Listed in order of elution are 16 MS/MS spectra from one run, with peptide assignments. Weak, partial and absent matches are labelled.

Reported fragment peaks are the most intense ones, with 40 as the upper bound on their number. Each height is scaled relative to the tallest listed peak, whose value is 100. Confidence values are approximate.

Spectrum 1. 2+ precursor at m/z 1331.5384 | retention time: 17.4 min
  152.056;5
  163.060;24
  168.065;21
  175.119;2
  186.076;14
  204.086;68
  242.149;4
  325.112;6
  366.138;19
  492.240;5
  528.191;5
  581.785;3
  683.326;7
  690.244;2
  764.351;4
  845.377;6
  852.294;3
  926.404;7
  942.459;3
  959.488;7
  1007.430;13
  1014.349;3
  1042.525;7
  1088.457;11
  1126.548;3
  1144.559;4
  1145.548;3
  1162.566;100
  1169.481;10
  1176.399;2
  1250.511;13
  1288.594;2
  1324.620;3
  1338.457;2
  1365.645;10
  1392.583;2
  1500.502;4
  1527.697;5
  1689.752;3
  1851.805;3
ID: LQLSNDNR carrying about 1703 Da of N-glycan of unsettled composition [very likely]
Peak identities: HexNAc-2H2O oxonium 168.065 | y1 175.119 | HexNAc-H2O oxonium 186.076 | HexNAc oxonium 204.086 | b2 242.149 | HexHexNAc oxonium 366.138 | Hex2HexNAc oxonium 528.191 | Y1^2+ 581.785 | Y2^2+ 683.326 | Y3^2+ 764.351 | Y4^2+ 845.377 | Y5^2+ 926.404 | Y0 959.488 | Y1 1162.566 | Y2 1365.645 | Y3 1527.697 | Y4 1689.752 | Y5 1851.805

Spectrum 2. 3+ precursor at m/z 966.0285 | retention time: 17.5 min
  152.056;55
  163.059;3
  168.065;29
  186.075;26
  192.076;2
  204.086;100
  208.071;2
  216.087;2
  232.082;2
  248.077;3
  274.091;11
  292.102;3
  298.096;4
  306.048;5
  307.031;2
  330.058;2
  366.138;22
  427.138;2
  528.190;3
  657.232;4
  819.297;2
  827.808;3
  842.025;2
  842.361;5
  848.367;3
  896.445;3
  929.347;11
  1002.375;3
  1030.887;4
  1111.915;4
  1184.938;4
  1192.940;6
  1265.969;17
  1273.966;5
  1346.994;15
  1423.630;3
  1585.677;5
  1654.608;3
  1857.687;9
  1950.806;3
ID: no reliable match

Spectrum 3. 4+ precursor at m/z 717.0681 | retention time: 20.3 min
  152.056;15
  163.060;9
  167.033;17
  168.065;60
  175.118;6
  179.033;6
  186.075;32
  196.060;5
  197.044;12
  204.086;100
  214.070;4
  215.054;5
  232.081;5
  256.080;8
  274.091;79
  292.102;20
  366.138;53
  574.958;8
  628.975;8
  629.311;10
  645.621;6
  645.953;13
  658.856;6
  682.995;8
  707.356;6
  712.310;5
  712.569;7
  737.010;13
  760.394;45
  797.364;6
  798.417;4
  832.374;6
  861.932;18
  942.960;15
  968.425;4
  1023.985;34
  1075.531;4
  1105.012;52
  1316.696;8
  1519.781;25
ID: KLN[Glycan:HexNAc3Hex4NeuAc1]YTLSQGHR [very likely]
Elemental formula: C116H189N23O60
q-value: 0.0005
Residues the ladder does not order: K1-L2, N3-Y4, T5-H10
Peak identities: HexNAc-2H2O oxonium 168.065 | y1 175.118 | HexNAc-H2O oxonium 186.075 | HexNAc oxonium 204.086 | NeuAc-H2O oxonium 274.091 | NeuAc oxonium 292.102 | HexHexNAc oxonium 366.138 | Y2^3+ 574.958 | Y3^3+ 628.975 | Y3^3+ isotope 629.311 | Y0^2+ 658.856 | Y4^3+ 682.995 | Y5^3+ 737.010 | Y1^2+ 760.394 | y7 798.417 | Y2^2+ 861.932 | Y3^2+ 942.960 | Y4^2+ 1023.985 | y9 1075.531 | Y5^2+ 1105.012 | Y0 1316.696 | Y1 1519.781

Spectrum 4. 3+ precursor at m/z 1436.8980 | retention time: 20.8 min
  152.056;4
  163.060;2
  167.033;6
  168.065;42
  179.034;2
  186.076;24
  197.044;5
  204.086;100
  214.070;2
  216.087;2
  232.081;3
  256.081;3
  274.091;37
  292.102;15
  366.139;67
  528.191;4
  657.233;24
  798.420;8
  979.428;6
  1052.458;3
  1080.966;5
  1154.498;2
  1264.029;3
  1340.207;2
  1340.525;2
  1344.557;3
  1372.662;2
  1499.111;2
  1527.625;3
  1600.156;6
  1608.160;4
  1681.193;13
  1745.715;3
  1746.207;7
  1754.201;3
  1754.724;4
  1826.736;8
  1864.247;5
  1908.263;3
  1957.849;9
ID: not identified

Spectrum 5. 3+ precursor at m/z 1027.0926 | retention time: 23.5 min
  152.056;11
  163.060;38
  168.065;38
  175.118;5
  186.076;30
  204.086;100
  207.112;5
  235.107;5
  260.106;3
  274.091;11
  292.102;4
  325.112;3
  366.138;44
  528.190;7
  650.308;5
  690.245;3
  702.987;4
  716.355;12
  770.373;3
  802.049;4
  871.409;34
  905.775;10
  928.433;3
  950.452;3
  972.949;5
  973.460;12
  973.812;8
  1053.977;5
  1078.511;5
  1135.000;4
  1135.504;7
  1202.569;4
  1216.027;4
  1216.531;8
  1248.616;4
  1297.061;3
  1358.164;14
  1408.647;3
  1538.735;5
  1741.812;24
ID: not identified

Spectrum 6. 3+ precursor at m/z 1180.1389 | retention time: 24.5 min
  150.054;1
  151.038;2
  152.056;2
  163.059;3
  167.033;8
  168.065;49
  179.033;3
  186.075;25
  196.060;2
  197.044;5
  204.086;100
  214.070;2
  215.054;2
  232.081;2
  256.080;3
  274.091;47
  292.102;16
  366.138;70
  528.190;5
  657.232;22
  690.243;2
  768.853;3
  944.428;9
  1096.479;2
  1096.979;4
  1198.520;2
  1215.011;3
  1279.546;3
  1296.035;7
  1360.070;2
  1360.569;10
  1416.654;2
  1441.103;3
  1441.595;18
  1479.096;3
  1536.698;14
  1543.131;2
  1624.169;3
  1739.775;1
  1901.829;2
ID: none found

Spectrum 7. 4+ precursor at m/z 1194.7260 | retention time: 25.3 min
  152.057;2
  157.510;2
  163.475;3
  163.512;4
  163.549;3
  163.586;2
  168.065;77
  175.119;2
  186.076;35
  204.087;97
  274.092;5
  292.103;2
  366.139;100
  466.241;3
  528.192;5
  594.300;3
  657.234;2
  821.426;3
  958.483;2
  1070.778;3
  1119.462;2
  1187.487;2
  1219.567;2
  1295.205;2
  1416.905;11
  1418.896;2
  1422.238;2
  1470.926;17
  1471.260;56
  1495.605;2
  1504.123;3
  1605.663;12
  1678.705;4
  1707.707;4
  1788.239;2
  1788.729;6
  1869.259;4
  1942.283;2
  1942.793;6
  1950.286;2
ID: DVDEC[Carbamidomethyl]ALGTHNC[Carbamidomethyl]SEAETC[Carbamidomethyl]HNIQGSFR plus an N-glycan near 1769 Da; its composition is open [very likely]
Peak identities: HexNAc-2H2O oxonium 168.065 | y1 175.119 | HexNAc-H2O oxonium 186.076 | HexNAc oxonium 204.087 | HexHexNAc oxonium 366.139 | y4 466.241 | Hex2HexNAc oxonium 528.192 | y5 594.300 | y7 821.426 | y8 958.483 | Y1^3+ 1070.778 | Y1+Fuc^3+ 1119.462 | y10 1219.567 | Y0^2+ 1504.123 | Y1^2+ 1605.663 | Y1+Fuc^2+ 1678.705 | Y3^2+ 1788.239 | Y3^2+ isotope 1788.729 | Y4^2+ 1869.259 | Y5^2+ 1950.286

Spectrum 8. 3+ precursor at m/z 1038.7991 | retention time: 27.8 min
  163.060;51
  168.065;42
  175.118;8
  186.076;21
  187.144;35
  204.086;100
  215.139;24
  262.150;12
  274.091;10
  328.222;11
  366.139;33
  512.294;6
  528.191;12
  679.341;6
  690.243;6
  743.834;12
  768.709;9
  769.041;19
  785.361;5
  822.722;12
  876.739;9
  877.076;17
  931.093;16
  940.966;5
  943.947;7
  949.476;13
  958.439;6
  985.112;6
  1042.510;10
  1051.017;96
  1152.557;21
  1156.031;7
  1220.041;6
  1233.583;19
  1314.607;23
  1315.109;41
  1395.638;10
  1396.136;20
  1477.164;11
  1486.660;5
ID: TILVDNNTWNNTHISR, glycosylated (about 1216 Da of glycan, composition uncertain) [very likely]
Peak identities: HexNAc-2H2O oxonium 168.065 | y1 175.118 | HexNAc-H2O oxonium 186.076 | a2 187.144 | HexNAc oxonium 204.086 | b2 215.139 | y2 262.150 | b3 328.222 | HexHexNAc oxonium 366.139 | y4 512.294 | Hex2HexNAc oxonium 528.191 | Y2^3+ 768.709 | Y2^3+ isotope 769.041 | Y3^3+ 822.722 | Y4^3+ 876.739 | Y4^3+ isotope 877.076 | Y0^2+ 949.476 | Y1^2+ 1051.017 | Y2^2+ 1152.557 | Y3^2+ 1233.583 | Y4^2+ 1314.607 | Y4^2+ isotope 1315.109 | Y5^2+ 1395.638 | Y5^2+ isotope 1396.136

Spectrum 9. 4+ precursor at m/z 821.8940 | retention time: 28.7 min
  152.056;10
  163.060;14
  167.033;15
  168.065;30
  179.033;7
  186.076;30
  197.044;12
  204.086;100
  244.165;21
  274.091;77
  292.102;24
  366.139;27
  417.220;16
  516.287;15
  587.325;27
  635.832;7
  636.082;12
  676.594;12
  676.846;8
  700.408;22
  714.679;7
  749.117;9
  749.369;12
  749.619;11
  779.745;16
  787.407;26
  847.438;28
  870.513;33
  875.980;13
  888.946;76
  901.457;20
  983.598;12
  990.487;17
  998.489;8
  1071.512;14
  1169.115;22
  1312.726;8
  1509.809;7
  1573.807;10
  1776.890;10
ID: unidentified

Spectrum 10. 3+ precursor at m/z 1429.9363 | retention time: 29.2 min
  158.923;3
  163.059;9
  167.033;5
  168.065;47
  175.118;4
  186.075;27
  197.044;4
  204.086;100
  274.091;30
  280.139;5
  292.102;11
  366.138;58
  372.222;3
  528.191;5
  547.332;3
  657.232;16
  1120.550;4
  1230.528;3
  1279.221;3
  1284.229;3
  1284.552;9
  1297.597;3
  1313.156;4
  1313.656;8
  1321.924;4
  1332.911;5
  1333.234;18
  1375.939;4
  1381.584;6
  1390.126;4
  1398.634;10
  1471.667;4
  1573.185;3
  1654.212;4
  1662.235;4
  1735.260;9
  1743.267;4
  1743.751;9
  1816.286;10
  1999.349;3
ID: not identified

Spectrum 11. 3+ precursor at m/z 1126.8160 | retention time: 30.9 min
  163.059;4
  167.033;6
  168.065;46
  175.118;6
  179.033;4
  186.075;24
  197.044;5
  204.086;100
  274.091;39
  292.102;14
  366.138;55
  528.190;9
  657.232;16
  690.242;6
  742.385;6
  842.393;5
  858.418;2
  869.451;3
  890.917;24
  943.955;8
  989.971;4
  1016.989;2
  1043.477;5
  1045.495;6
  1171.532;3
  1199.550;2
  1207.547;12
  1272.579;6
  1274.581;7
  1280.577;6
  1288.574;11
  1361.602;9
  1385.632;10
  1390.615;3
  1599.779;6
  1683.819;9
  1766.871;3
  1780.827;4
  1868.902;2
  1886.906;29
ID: LAN[Glycan:HexNAc3Hex4Fuc1NeuAc1]LTQGEDQYYLR [very likely]
Elemental formula: C139H220N24O72
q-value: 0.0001
Residues the ladder does not order: L1-L4, G7-D9, Q10-L13
Peak identities: HexNAc-2H2O oxonium 168.065 | y1 175.118 | HexNAc-H2O oxonium 186.075 | HexNAc oxonium 204.086 | NeuAc-H2O oxonium 274.091 | NeuAc oxonium 292.102 | HexHexNAc oxonium 366.138 | Hex2HexNAc oxonium 528.190 | HexHexNAcNeuAc oxonium 657.232 | y5 742.385 | Y1^2+ 943.955 | Y1+Fuc^2+ 1016.989 | y8 1043.477 | Y2^2+ 1045.495 | y9 1171.532 | Y4^2+ 1207.547 | y10 1272.579 | Y5^2+ 1288.574 | Y0 1683.819 | Y1 1886.906

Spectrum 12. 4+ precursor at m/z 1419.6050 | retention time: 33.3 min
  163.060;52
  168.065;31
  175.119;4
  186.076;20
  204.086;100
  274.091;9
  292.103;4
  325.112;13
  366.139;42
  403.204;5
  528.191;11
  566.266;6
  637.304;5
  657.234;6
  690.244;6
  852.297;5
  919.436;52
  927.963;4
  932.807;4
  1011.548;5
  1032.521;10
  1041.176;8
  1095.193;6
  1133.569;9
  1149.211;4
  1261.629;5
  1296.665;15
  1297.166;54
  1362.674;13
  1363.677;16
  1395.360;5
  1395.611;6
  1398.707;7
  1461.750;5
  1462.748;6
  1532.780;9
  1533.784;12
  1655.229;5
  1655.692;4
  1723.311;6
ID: unassigned

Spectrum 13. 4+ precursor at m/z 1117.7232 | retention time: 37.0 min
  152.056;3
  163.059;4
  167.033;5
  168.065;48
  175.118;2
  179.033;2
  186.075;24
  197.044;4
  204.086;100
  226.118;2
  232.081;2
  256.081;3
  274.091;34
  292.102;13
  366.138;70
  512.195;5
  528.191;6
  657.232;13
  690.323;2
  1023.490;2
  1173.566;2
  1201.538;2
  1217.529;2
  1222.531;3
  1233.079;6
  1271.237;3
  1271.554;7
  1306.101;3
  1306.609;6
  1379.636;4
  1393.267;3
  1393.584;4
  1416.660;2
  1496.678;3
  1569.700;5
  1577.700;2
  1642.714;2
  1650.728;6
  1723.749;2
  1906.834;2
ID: no peptide assigned

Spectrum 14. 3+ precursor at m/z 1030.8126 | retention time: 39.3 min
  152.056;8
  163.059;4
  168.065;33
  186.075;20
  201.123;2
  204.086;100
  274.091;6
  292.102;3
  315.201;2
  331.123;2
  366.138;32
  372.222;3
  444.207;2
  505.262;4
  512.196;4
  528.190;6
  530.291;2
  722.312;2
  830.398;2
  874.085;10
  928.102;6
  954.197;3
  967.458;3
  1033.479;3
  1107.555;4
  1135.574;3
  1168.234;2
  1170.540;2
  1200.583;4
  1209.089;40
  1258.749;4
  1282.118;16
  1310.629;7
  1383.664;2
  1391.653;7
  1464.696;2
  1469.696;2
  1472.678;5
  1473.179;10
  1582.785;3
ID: LSQDFMILWLHGENGTGPAK, glycosylated (about 876 Da of glycan, composition uncertain) [very likely]
Peak identities: HexNAc-2H2O oxonium 168.065 | HexNAc-H2O oxonium 186.075 | b2 201.123 | HexNAc oxonium 204.086 | y3 315.201 | SQD internal 331.123 | HexHexNAc oxonium 366.138 | y4 372.222 | b4 444.207 | HexHexNAcFuc oxonium 512.196 | Hex2HexNAc oxonium 528.190 | y6 530.291 | b6 722.312 | y9 830.398 | Y2^3+ 874.085 | Y3^3+ 928.102 | y10 967.458 | Y0^2+ 1107.555 | Y1^2+ 1209.089 | Y1+Fuc^2+ 1282.118 | Y2^2+ 1310.629 | Y2+Fuc^2+ 1383.664 | Y3^2+ 1391.653 | Y4^2+ 1472.678 | Y4^2+ isotope 1473.179

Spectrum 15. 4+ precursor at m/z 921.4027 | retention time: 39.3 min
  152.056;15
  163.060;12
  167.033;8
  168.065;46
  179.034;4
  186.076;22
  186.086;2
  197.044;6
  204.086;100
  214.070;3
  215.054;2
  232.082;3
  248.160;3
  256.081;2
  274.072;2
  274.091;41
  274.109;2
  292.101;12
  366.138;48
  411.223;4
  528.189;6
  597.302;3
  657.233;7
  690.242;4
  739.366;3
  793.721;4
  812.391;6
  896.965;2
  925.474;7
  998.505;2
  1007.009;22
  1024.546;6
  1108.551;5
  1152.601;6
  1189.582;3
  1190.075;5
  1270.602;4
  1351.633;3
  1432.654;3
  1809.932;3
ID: LN[Glycan:HexNAc3Hex6NeuAc1]DTTLQVLNTWYTK [very likely]
Elemental formula: C153H244N24O79
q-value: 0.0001
Residues the ladder does not order: L1-L6, N10-T11, T14-K15
Peak identities: HexNAc-2H2O oxonium 168.065 | HexNAc-H2O oxonium 186.076 | HexNAc oxonium 204.086 | y2 248.160 | NeuAc-H2O oxonium 274.091 | NeuAc oxonium 292.101 | HexHexNAc oxonium 366.138 | y3 411.223 | Hex2HexNAc oxonium 528.189 | y4 597.302 | HexHexNAcNeuAc oxonium 657.233 | Y2^3+ 739.366 | y6 812.391 | y7 925.474 | Y1^2+ 1007.009 | y8 1024.546 | Y2^2+ 1108.551 | y9 1152.601 | Y3^2+ 1189.582 | Y3^2+ isotope 1190.075 | Y4^2+ 1270.602 | Y5^2+ 1351.633 | Y0 1809.932

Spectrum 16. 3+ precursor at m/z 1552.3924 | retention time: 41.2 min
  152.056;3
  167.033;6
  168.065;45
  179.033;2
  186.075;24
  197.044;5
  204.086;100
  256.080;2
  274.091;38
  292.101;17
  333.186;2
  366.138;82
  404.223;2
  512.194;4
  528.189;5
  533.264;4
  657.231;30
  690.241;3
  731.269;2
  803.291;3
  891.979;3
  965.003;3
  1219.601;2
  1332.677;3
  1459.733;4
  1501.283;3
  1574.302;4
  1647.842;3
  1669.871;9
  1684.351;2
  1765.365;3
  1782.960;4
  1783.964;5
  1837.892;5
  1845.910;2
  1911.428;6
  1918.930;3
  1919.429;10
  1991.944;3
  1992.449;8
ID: unidentified

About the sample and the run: The protein sample was treated with trypsin for digestion. How were the ions fragmented? By HCD.